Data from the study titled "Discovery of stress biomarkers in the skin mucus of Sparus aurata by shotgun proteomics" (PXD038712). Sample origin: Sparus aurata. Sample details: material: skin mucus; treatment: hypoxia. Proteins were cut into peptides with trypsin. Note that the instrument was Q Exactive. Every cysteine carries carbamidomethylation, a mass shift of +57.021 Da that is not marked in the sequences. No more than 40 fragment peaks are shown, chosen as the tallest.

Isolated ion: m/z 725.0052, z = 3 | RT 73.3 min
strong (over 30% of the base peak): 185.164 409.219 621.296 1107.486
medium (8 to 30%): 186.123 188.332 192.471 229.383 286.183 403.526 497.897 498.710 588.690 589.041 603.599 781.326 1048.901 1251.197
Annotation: 185.16 [a2+], 186.12 [int GK], 409.22 [y3+], 621.30 [y5+], 781.33 [y6+], 1107.49 [y9+]
Assignment: VLENFYGKDPQTCPDFSR, about even